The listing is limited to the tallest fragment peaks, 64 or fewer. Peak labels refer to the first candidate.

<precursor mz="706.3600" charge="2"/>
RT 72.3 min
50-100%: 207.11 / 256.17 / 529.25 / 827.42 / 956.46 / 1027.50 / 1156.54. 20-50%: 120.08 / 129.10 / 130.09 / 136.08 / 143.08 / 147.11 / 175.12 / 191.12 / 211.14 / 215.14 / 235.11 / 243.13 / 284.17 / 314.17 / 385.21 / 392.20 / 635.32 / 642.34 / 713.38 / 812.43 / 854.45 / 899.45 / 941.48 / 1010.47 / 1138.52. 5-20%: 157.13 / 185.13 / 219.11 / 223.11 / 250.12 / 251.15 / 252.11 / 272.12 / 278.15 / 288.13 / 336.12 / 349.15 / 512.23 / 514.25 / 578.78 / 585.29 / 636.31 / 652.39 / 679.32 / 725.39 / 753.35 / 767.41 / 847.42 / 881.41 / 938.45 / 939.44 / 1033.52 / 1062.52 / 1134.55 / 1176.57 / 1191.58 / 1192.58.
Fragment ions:
147.11 y1 +K
278.15 y2 +M
392.20 y3 +N
529.25 y4 +H
642.34 y5 +L
713.38 y6 +A
827.42 y7 +N
956.46 y8 +Q(deam)
1027.50 y9 +A
514.25 y9^2+
1156.54 y10 +E
578.78 y10^2+
635.32 y11^2+ +L
143.08 b2 +AA
256.17 b3 +L
385.21 b4 +E
585.29 b6 +AQ(deam)
1134.55 b11
129.10 y1-18
130.09 y1-17
512.23 y4-17
939.44 y8-17
1010.47 y9-17
1138.52 y10-18
157.13 int. AL-28
185.13 int. AL
215.14 int. LE-28
243.13 int. LE
251.15 int. LH
252.11 int. HN
314.17 int. ALE
Plausible peptides: {"AALEAQ(deam)NALHNMK": "fairly high"}
Theoretical neutral mass: 1410.6925 Da | Measured neutral mass: 1410.705 Da

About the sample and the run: The sample was sourced from Homo sapiens. Enzyme: trypsin. Fragmentation mode: HCD.